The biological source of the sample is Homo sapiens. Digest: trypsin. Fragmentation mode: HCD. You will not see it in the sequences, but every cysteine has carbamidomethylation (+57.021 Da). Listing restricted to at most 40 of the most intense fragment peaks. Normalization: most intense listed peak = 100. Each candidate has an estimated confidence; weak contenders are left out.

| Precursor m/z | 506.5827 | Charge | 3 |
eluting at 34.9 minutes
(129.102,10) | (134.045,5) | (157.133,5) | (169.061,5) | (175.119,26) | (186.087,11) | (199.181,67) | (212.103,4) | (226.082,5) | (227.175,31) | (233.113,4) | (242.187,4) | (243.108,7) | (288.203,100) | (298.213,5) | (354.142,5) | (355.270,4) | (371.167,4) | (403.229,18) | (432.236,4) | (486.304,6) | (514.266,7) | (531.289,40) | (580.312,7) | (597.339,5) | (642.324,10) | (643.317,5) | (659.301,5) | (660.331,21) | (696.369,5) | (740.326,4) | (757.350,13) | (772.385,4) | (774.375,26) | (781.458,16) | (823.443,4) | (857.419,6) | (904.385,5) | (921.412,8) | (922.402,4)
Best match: ILANGQM[Oxidation]NEQDIR
Chance of being right: 99%
Formula: C61H104N20O23S; Monoisotopic mass: 1516.7304 Da; Error: -2.7 ppm; Source protein: Dual specificity mitogen-activated protein kinase kinase 5 (MAP2K5, Q13163); Species: Homo sapiens; Residues whose order the peaks leave open: N4-Q6
Marked peaks:
(129.102,10) <?> | (134.045,5) <?> | (157.133,5) <?> | (169.061,5) <?> | (175.119,26) <y1> | (186.087,11) <internal-AN> | (199.181,67) <a2> | (212.103,4) <?> | (226.082,5) <?> | (227.175,31) <b2> | (233.113,4) <?> | (242.187,4) <?> | (243.108,7) <internal-ANG> | (288.203,100) <y2> | (298.213,5) <b3> | (354.142,5) <?> | (355.270,4) <?> | (371.167,4) <internal-ANGQ> | (403.229,18) <y3> | (432.236,4) <?> | (486.304,6) <?> | (514.266,7) <y4-NH3> | (531.289,40) <y4> | (580.312,7) <b6-NH3> | (597.339,5) <b6> | (642.324,10) <y5-H2O> | (643.317,5) <?> | (659.301,5) <?> | (660.331,21) <y5> | (696.369,5) <?> | (740.326,4) <?> | (757.350,13) <y6-NH3> | (772.385,4) <?> | (774.375,26) <y6> | (781.458,16) <?> | (823.443,4) <?> | (857.419,6) <?> | (904.385,5) <y7-NH3> | (921.412,8) <y7> | (922.402,4) <?>